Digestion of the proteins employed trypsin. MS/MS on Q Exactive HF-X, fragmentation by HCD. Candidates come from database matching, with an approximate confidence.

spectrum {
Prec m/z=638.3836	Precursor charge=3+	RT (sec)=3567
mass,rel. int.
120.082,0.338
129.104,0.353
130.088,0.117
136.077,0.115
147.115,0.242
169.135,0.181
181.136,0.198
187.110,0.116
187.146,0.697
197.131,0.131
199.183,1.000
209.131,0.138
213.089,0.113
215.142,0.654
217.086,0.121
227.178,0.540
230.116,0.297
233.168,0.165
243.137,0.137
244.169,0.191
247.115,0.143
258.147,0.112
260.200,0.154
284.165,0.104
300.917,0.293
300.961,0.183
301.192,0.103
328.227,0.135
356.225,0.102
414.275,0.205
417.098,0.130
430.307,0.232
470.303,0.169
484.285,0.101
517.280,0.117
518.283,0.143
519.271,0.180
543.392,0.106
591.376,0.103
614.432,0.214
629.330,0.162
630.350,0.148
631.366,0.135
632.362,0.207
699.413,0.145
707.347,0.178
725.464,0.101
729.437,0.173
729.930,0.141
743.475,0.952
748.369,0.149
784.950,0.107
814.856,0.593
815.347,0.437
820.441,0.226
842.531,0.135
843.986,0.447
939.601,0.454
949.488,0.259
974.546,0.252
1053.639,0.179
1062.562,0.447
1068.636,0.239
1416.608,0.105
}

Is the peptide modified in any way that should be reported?
None to report.

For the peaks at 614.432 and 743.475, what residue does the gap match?
The distance between the peaks is 129.043, which fits the residue mass of glutamate (E), 129.043.

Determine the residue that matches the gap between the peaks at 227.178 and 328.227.
Gap: 101.049 | Match: threonine (T) | Residue mass: 101.048

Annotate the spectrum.
- Imm-F, 120.08
- y1-H2O, 129.10
- y1-NH3, 130.09
- y1, 147.12
- int PV-CO, 169.14
- y3^2, 187.15
- int PV, 197.13
- a2, 199.18
- int LT, 215.14
- b2, 227.18
- int TQ, 230.12
- int EK, 258.15
- y2, 260.20
- b3, 328.23
- y4, 430.31
- y9^2, 470.30
- y5, 543.39
- y11^2, 591.38
- y6, 614.43
- y7-H2O, 725.46
- y13^2, 729.44
- y7, 743.48
- y14-NH3^2, 784.95
- y15^2, 843.99
- y9, 939.60
- b8, 974.55
- y10, 1053.64

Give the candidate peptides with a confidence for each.
#1 LLTQFEKNPVEALGLLK, probability 99%